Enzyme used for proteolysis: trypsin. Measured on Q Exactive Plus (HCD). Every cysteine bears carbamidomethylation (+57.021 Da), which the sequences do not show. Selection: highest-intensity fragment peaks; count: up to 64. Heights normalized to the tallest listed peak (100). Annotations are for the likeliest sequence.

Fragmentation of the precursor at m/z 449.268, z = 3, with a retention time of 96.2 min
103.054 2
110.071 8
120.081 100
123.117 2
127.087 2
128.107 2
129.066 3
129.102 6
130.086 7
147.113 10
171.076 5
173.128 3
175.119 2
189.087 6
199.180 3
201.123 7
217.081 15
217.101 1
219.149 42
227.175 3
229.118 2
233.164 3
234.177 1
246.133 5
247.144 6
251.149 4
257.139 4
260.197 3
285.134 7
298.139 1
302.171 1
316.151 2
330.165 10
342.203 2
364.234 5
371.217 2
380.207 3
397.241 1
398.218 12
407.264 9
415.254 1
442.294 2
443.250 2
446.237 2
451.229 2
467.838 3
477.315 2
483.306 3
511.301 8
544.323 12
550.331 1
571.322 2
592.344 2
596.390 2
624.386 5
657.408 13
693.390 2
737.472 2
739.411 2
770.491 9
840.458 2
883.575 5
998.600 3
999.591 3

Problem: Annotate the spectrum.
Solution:
Imm-H: 110.071
Imm-F: 120.081
y1-H2O: 129.102
y1-NH3: 130.086
y1: 147.113
internal VT-CO: 173.128
internal TD-CO: 189.087
internal LL-CO: 199.180
internal VT: 201.123
internal TD: 217.081
a2: 219.149
internal LL: 227.175
internal DL: 229.118
b2: 247.144
internal LH: 251.149
internal HF-CO: 257.139
y2: 260.197
internal HF: 285.134
internal VTD-H2O: 298.139
internal VTD: 316.151
internal TDL: 330.165
internal DLL: 342.203
internal LLH: 364.234
internal LHF: 398.218
y3: 407.264
y7^2: 442.294
internal TDLL: 443.250
internal LLLH: 477.315
internal LLHF: 511.301
y4: 544.323
y9^2: 550.331
y5: 657.408
y6: 770.491
y7: 883.575
y8: 998.600

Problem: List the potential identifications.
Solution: FVTDLLLHFIK
Match confidence: 99%